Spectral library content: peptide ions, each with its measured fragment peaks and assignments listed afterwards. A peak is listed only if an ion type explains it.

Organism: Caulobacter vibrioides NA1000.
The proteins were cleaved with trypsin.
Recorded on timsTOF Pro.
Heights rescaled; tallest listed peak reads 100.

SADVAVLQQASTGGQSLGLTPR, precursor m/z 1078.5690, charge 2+
373.17 | 2 b4
373.22 | 20 y3
385.21 | 3 int DVAV
426.20 | 4 b5-H2O
444.20 | 17 b5
486.30 | 4 y4
543.27 | 19 b6
543.32 | 20 y5
656.35 | 14 b7
656.40 | 7 y6
743.44 | 14 y7
750.88 | 3 y15(2+)
784.41 | 10 b8
912.49 | 2 b9
955.52 | 2 a10
983.52 | 9 b10
985.54 | 18 y10
1086.60 | 9 y11
1173.62 | 8 y12
1244.67 | 5 y13
1500.74 | 6 b16
1500.78 | 5 y15
1613.83 | 5 b17
1613.87 | 3 y16
2156.13 | 100 p
Reliability: very high, 99%

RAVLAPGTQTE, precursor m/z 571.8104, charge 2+
249.10 | 11 y2
324.20 | 5 b7-H2O(2+)
359.15 | 8 y3-H2O
377.17 | 5 y3
440.30 | 14 b4
483.34 | 3 a5
511.33 | 100 b5
562.81 | 14 p-H2O(2+)
614.27 | 9 y6-H2O
632.28 | 33 y6
665.41 | 13 b7
686.31 | 4 y7-NH3
703.33 | 9 y7
738.46 | 12 a8
748.45 | 18 b8-H2O
766.46 | 26 b8
894.52 | 36 b9
995.56 | 19 b10
Reliability: very high, 99%

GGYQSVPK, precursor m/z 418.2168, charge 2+
216.10 | 5 int QS
226.15 | 5 y2-H2O
244.16 | 68 y2
270.66 | 4 y5-H2O(2+)
271.15 | 4 y5-NH3(2+)
278.11 | 8 b3
315.17 | 15 int QSV
343.23 | 9 y3
352.19 | 3 y6-H2O(2+)
361.15 | 7 int YQS-H2O
379.16 | 4 int YQS
406.17 | 3 b4
412.22 | 4 int QSVP
412.26 | 4 y4-H2O
430.26 | 47 y4
475.19 | 3 b5-H2O
478.23 | 5 int YQSV
540.31 | 22 y5-H2O
541.30 | 100 y5-NH3
558.32 | 62 y5
592.27 | 3 b6
671.31 | 4 b7-H2O
703.36 | 9 y6-H2O
721.39 | 20 y6
Reliability: very high, 99%

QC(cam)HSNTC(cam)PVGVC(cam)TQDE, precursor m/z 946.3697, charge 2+
391.14 | 10 y3
408.15 | 3 b3-H2O
418.17 | 2 int GVC(cam)T
475.16 | 3 y4-NH3
492.19 | 16 y4
612.26 | 3 b11-NH3(2+)
620.77 | 4 b11(2+)
627.23 | 5 b5
635.20 | 4 y5-NH3
652.22 | 26 y5
711.25 | 8 b6-NH3
733.29 | 3 y6-H2O
751.29 | 3 y6
806.32 | 3 b14-H2O(2+)
808.32 | 11 y7
815.33 | 6 b14(2+)
871.29 | 5 b7-NH3
888.31 | 39 b7
907.37 | 5 y8
1004.43 | 7 y9
1067.40 | 7 b9-NH3
1084.43 | 33 b9
1240.52 | 11 b11
1891.74 | 100 p
Reliability: very high, 99%

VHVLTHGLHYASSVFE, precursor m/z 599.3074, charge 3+
237.13 | 11 b2
295.13 | 24 y2
336.21 | 4 b3
614.83 | 37 b11(2+)
692.86 | 97 b13-H2O(2+)
701.86 | 34 b13(2+)
815.93 | 4 b15-H2O(2+)
857.50 | 9 b8
994.55 | 5 b9
1157.62 | 30 b10
1297.68 | 13 b12-H2O
1315.68 | 53 b12
1473.80 | 37 a14
1483.78 | 100 b14-H2O
1501.79 | 43 b14
1648.86 | 33 b15
Reliability: very high, 99%